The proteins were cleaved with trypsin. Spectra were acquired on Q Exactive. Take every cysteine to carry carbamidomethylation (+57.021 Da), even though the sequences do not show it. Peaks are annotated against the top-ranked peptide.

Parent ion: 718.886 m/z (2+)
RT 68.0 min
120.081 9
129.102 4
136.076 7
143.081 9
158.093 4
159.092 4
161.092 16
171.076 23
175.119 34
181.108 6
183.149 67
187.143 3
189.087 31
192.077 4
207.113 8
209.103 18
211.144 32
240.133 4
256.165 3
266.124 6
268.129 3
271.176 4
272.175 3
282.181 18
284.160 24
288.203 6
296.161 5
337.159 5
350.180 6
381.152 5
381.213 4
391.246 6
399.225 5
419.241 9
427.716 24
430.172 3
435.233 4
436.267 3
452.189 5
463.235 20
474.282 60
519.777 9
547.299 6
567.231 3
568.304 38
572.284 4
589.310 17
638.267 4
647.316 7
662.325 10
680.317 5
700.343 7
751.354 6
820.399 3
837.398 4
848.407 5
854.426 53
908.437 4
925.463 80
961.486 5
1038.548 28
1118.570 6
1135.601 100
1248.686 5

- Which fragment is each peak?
  175.119 = y1 +R; 288.203 = y2 +L; 474.282 = y3 +W; 589.310 = y4 +D; 854.426 = y6 +HQ; 427.716 = y6^2; 925.463 = y7 +A; 463.235 = y7^2; 1038.548 = y8 +I; 519.777 = y8^2; 1135.601 = y9 +P; 568.304 = y9^2; 1248.686 = y10 +L; 189.087 = b2 +ST; 399.225 = b4 +LP; 158.093 = y1-NH3; 271.176 = y2-NH3; 572.284 = y4-NH3; 700.343 = y5-NH3; 837.398 = y6-NH3; 908.437 = y7-NH3; 1118.570 = y9-NH3; 171.076 = b2-H2O; 284.160 = b3-H2O; 381.213 = b4-H2O; 161.092 = a2; 181.108 = internal AH-CO; 183.149 = internal LP-CO; 209.103 = internal AH; 211.144 = internal LP; 266.124 = internal HQ; 282.181 = internal PIA; 337.159 = internal AHQ; 381.152 = internal HQD; 419.241 = internal PIAH; 430.172 = internal QDW; 452.189 = internal AHQD; 547.299 = internal PIAHQ; 567.231 = internal HQDW; 662.325 = internal PIAHQD; 159.092 = imm(W)

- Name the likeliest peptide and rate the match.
  STLPIAHQDWLR, probability 99%

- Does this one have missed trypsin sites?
  There are none.

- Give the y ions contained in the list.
  y1, y2, y3, y4, y6, y7, y8, y9 and y10.

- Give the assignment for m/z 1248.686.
  Peak m/z 1248.686 -> y10: the last 10 residues (LPIAHQDWLR), charge 1+.